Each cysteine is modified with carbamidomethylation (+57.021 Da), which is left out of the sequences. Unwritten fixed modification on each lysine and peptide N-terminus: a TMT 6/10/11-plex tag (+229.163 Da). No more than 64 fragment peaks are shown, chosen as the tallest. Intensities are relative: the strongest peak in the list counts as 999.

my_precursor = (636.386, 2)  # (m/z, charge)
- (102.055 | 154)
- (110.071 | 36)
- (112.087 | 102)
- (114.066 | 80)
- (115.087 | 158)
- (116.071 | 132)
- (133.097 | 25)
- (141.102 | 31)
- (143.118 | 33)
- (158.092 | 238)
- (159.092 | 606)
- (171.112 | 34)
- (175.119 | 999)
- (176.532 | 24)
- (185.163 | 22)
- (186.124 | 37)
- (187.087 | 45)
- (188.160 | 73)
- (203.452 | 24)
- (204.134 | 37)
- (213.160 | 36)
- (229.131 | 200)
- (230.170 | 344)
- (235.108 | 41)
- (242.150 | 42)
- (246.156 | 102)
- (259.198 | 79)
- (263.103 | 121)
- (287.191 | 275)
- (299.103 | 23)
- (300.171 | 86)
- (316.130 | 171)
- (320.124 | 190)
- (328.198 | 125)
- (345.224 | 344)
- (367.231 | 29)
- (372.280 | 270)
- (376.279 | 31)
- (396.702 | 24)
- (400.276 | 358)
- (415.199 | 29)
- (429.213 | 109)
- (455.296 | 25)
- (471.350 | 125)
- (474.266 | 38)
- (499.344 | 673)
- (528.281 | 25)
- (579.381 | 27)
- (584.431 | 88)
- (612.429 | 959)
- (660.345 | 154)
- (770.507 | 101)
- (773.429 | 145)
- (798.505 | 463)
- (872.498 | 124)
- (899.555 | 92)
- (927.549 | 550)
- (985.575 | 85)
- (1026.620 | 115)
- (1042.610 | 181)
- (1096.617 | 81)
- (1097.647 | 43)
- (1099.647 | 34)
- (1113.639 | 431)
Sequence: GLVLWEVAR
Confidence: 0.99
Mods: only the fixed ones
Explained intensity: 81%
Backbone bonds with an ion: 8 of 8
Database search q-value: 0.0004
Protein's organism: Homo sapiens
Observed mass: 1270.757 Da
Cleavage: one end was not made by the enzyme
Residues whose order the peaks leave open: none
Annotated peaks: y1+ (175.119); y2+ (246.156); y3+ (345.224); y4+ (474.266); y5+ (660.345); y6+ (773.429); y7+ (872.498); y8+ (985.575); b1+ (287.191); b2+ (400.276); b3+ (499.344); b4+ (612.429); b5+ (798.505); b6+ (927.549); b7+ (1026.620); b8+ (1097.647); y1-NH3+ (158.092); y2-NH3+ (229.131); y3-NH3+ (328.198); a1+ (259.198); a2+ (372.280); a3+ (471.350); a4+ (584.431); a5+ (770.507); a6+ (899.555); int VA-CO (143.118); int VA (171.112); int LV-CO (185.163); int LV (213.160); int LW (300.171); int WE (316.130); int WEV (415.199); int LWE (429.213); int VLWE (528.281); imm(E) (102.055); imm(R-NH3) (112.087); imm(W) (159.092); whole tag (230.170)

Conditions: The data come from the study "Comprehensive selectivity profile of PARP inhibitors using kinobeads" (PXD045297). The biological source of the sample is Homo sapiens. Recorded for this sample: material: lysate mix of HEK293, K-562, HepG2 cells and placenta; method: kinobeads pull-down, TMT labelled. The enzyme used for digestion was trypsin.